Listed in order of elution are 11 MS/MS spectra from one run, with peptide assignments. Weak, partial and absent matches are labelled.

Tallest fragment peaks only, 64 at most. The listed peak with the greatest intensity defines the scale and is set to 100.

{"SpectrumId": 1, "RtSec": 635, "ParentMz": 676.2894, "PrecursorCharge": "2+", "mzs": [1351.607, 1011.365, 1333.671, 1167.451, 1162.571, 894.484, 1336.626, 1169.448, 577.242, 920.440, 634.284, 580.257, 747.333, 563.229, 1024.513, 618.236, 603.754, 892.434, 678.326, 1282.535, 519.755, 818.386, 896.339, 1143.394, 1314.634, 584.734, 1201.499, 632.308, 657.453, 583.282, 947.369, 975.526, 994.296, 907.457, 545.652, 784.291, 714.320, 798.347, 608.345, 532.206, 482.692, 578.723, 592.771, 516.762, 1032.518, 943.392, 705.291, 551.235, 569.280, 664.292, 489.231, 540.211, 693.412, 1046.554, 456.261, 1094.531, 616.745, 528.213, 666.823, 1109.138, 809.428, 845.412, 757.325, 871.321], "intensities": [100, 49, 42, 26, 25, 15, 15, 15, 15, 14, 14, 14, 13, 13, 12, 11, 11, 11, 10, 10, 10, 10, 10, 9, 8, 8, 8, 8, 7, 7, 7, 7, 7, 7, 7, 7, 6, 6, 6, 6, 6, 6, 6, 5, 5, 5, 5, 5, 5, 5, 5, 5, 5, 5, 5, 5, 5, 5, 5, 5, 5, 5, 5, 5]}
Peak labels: 896.339 y7, 1011.365 y8, 1167.451 y10
First choice: ALGVDNEDDM(+15.99)EK
Confidence in the match: 0.90

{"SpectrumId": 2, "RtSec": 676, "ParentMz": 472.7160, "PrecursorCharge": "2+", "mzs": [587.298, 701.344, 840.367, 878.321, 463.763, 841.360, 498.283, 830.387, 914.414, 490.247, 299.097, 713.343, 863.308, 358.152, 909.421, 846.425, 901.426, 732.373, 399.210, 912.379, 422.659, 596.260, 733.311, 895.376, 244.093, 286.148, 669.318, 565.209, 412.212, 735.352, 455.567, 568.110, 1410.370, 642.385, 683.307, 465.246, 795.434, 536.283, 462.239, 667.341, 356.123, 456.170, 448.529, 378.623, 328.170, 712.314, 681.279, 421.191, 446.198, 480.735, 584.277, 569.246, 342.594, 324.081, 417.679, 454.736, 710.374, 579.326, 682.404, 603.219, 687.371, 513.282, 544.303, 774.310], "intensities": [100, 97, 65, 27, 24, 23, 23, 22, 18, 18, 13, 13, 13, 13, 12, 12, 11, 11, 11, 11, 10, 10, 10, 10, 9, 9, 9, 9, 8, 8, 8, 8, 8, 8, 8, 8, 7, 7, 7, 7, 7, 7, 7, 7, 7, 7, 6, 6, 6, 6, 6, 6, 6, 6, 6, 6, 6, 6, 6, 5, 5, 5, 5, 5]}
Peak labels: 244.093 b2, 490.247 y3, 587.298 y4, 701.344 y5, 830.387 y6
First choice: NENPWER
Confidence in the match: 0.95

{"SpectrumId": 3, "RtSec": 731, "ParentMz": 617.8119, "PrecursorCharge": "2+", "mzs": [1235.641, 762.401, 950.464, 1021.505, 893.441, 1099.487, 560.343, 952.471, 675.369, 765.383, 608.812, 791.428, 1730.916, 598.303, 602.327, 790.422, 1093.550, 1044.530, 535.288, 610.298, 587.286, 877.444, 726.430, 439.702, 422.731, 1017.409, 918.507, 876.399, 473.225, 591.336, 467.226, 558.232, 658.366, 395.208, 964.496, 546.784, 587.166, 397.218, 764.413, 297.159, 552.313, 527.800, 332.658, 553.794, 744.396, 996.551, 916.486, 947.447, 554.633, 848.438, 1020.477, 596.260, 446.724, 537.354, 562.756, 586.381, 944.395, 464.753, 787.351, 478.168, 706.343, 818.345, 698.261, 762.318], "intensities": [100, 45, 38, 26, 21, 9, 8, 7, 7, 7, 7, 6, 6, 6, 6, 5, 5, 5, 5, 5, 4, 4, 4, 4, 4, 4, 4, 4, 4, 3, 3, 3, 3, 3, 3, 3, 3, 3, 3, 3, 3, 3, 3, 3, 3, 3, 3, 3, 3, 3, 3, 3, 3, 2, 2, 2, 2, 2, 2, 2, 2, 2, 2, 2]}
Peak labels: 467.226 y10-NH3^2+, 560.343 y6, 608.812 precursor-H2O^2+, 675.369 y7, 744.396 y8-H2O, 762.401 y8, 893.441 y9, 950.464 y10, 1021.505 y11
First choice: AAAAGMSDGATLAK
Confidence in the match: 0.90

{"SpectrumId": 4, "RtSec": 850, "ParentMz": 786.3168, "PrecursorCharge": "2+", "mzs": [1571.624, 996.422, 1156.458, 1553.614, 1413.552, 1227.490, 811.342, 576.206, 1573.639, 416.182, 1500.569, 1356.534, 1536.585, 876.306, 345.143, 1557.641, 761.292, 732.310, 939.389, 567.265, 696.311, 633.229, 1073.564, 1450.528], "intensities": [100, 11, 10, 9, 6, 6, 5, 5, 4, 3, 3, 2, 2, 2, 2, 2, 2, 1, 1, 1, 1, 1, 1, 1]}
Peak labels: 345.143 b4, 416.182 b5, 567.265 y4, 576.206 b6, 633.229 b7, 696.311 y5, 761.292 b8, 811.342 y6, 876.306 b9, 939.389 y7, 996.422 y8, 1156.458 y9, 1227.490 y10, 1356.534 y11, 1413.552 y12, 1500.569 y13, 1571.624 precursor
First choice: ASGEAC(+57.02)GQDENMFR
Confidence in the match: 0.99

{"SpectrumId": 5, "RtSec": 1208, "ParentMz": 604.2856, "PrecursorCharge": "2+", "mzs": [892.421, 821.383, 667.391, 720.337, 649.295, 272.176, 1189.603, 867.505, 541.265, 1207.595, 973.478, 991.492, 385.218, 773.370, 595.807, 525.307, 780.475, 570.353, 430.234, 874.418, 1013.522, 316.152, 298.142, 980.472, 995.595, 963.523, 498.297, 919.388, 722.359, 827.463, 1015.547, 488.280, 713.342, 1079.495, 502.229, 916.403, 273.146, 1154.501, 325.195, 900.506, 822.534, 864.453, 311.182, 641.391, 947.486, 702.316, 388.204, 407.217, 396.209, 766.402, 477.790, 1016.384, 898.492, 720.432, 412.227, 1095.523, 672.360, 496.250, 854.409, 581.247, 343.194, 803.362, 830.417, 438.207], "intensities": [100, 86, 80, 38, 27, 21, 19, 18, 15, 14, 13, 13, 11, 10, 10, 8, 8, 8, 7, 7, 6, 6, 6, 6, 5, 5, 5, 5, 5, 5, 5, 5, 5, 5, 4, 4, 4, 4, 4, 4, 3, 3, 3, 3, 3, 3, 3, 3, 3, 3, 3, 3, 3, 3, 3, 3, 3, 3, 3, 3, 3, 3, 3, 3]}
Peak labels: 272.176 y2, 298.142 b3-H2O, 316.152 b3, 438.207 y8-NH3^2+, 496.250 y9^2+, 502.229 y4, 541.265 b6-H2O, 649.295 y5, 720.337 y6, 803.362 b8-H2O, 821.383 b8, 874.418 y8-H2O, 892.421 y8, 973.478 y9-H2O, 991.492 y9
First choice: DTVATAFDDPR
Confidence in the match: 0.99

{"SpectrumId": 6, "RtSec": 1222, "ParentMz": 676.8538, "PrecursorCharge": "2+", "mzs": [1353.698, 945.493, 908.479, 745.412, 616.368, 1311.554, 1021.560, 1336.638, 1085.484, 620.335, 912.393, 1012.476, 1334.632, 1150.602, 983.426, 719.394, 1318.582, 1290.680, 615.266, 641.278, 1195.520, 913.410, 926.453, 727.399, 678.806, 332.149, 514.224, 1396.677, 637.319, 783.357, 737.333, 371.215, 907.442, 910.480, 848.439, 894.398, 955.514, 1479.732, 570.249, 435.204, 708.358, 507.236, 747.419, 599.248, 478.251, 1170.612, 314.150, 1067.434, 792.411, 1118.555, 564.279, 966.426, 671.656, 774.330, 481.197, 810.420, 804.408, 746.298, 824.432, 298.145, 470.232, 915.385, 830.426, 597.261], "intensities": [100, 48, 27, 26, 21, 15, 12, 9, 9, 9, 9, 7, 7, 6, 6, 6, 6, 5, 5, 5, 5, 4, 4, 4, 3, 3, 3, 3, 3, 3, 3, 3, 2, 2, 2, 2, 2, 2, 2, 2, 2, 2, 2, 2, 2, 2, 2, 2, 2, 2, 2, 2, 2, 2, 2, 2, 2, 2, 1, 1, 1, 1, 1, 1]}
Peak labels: 332.149 b3, 616.368 y6, 727.399 y7-H2O, 737.333 b6, 745.412 y7, 908.479 y8, 1021.560 y9, 1150.602 y10
First choice: TTELYEPSTIAK
Confidence in the match: 0.90

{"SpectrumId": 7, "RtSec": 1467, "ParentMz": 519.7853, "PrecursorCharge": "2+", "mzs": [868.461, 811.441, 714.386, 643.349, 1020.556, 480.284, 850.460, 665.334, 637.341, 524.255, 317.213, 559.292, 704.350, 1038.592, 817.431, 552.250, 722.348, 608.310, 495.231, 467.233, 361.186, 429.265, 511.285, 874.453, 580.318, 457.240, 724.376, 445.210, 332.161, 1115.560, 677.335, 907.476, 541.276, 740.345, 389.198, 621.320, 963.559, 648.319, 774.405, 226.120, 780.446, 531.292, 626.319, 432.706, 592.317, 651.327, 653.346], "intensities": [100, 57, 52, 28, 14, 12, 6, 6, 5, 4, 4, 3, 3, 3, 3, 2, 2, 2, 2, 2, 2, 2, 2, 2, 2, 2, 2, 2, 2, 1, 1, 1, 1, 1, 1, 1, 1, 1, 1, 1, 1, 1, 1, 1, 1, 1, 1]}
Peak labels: 226.120 internal GPA, 332.161 internal PAY, 480.284 y4, 531.292 a6, 541.276 b6-H2O, 559.292 b6, 608.310 internal PAYYL, 626.319 y5-NH3, 643.349 y5, 665.334 internal PAYYLG, 704.350 b7-H2O, 714.386 y6, 722.348 b7, 811.441 y7, 817.431 b8-H2O, 868.461 y8, 874.453 b9-H2O
First choice: GLGPAYYLGK
Confidence in the match: 0.99

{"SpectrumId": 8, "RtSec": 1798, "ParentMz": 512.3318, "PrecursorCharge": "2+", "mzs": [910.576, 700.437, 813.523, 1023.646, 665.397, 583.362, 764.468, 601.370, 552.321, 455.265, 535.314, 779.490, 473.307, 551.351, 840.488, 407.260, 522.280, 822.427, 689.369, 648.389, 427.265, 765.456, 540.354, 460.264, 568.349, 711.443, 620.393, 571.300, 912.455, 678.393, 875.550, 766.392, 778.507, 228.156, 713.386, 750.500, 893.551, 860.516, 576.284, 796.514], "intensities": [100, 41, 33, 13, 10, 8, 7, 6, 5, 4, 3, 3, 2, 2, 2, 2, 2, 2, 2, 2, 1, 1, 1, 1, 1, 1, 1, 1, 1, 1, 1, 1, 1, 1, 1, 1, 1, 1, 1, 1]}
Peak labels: 407.260 y7^2+, 455.265 internal LVQN, 473.307 y4, 551.351 b5, 601.370 y5, 665.397 b6, 700.437 y6, 813.523 y7, 860.516 b8-NH3, 893.551 y8-NH3, 910.576 y8
First choice: IPLVQNLVK
Confidence in the match: 0.99

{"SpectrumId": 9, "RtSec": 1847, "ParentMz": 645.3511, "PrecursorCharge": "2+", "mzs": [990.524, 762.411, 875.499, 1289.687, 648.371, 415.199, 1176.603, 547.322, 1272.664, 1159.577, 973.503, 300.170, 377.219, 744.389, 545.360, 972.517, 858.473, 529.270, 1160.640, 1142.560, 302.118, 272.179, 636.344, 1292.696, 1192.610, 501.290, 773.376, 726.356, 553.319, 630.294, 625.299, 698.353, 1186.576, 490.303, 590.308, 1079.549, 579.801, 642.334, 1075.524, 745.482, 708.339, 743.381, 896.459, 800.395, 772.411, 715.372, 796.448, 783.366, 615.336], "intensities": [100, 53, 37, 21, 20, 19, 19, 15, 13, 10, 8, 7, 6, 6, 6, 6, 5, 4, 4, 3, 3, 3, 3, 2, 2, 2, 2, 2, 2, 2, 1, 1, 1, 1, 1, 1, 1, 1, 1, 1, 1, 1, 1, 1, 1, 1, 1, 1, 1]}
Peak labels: 272.179 a2, 300.170 b2, 377.219 y3, 415.199 b3, 490.303 y4, 547.322 y5, 579.801 y10-H2O^2+, 625.299 b5-NH3, 636.344 precursor-H2O^2+, 642.334 b5, 648.371 y6, 726.356 b6-NH3, 743.381 b6, 762.411 y7, 783.366 b7-NH3, 800.395 b7, 858.473 y8-NH3, 875.499 y8, 896.459 b8-NH3, 972.517 y9-H2O, 973.503 y9-NH3, 990.524 y9, 1159.577 y10-NH3, 1176.603 y10, 1289.687 precursor
First choice: LWDLNTGITTR
Confidence in the match: 0.99

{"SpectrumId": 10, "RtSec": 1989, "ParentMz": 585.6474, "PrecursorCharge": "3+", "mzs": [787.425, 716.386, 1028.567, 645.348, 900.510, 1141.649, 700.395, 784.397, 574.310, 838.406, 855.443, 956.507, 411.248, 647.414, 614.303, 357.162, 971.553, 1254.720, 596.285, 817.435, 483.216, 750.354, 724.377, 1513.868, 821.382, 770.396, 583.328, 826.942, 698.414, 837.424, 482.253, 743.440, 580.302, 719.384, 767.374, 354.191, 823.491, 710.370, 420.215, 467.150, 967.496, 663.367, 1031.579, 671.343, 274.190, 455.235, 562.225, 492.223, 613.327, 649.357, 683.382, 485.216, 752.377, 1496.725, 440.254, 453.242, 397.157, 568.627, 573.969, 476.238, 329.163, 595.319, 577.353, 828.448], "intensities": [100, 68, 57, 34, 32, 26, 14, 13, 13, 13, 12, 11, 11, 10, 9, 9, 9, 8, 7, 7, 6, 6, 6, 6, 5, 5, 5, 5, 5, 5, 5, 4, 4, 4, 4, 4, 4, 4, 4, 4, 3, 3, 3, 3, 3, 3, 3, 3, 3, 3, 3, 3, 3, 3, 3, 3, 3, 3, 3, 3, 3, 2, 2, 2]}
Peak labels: 274.190 y2, 329.163 a3, 411.248 y3, 574.310 y4, 596.285 b6-H2O, 645.348 y5, 716.386 y6, 767.374 b8-NH3, 770.396 y7-NH3, 784.397 b8, 787.425 y7, 837.424 b9-H2O, 838.406 b9-NH3, 855.443 b9, 900.510 y8, 971.553 y9, 1028.567 y10, 1141.649 y11, 1254.720 y12
First choice: NQNGSILGAIAAAYHVR
Confidence in the match: 0.99

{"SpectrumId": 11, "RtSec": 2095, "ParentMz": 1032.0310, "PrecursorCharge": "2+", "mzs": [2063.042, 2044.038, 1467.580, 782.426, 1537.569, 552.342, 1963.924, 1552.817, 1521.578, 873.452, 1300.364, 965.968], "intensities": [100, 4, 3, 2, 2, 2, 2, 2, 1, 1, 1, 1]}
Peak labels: 552.342 b5, 782.426 b7, 2063.042 precursor
First choice: VPLLETEEGC(+57.02)IFESGAIAK
Confidence in the match: 0.60

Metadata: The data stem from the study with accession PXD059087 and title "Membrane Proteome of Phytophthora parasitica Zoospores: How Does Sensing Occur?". Biological source: Phytophthora nicotianae. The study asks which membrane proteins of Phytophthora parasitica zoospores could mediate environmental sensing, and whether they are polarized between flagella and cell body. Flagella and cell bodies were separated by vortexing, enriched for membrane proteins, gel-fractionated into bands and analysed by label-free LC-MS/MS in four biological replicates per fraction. Flagella and cell bodies separated, membrane proteins enriched (Mem-PER kit), SDS-PAGE gel bands trypsin-digested, C18 desalted; nanoElute C18 Aurora column, timsTOF Pro, positive DDA-PASEF, PEAKS label-free quantification. Sample details: material: zoospore flagella membrane fraction; time: zoospore stage; medium: V8 liquid medium, then 2% water agar for 7 days, zoospores released in water; extract: membrane-enriched (Mem-PER), SDS-PAGE gel band in-gel tryptic digest. Digested with trypsin. Mass spectrometer: timsTOF Pro.